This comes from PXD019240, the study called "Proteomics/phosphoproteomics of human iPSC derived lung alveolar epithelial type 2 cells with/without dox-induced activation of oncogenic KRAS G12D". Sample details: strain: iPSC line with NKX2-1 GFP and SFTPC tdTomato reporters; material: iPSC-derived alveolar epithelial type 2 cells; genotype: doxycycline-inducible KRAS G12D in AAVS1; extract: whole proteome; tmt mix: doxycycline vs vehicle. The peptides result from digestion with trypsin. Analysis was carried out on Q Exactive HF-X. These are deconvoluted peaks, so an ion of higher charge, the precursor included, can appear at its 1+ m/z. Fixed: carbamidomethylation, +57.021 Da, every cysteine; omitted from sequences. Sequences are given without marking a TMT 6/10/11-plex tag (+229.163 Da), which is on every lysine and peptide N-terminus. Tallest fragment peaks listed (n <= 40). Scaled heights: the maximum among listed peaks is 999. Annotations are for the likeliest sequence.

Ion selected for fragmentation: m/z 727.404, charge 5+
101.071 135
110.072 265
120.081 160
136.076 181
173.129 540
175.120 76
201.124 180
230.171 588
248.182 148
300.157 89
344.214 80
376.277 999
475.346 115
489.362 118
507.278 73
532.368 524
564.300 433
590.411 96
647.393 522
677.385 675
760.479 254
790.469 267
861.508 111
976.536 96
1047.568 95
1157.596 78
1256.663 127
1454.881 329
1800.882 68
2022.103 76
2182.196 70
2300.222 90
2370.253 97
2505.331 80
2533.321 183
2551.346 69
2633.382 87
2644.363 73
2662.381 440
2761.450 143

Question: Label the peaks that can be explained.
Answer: [(376.28, "y1 +K"), (475.35, "y2 +V"), (532.37, "y3 +G"), (647.39, "y4 +D"), (760.48, "y5 +L"), (344.21, "b1 +N"), (507.28, "b2 +Y"), (564.30, "b3 +G"), (677.39, "b4 +I"), (790.47, "b5 +L"), (861.51, "b6 +A"), (976.54, "b7 +D"), (1047.57, "b8 +A"), (2370.25, "b18"), (2533.32, "b19 +Y"), (2644.36, "b20-NH3"), (2505.33, "a19"), (300.16, "internal LAD"), (101.07, "imm(Q)"), (110.07, "imm(H)"), (136.08, "imm(Y)"), (230.17, "whole tag")]

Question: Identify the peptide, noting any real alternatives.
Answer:
1) NYGILADATEQVGQHKDAYQVILDGVK, 99%

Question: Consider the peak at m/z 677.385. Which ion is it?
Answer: Peak m/z 677.385 -> b4: the first 4 residues (NYGI), charge 1+.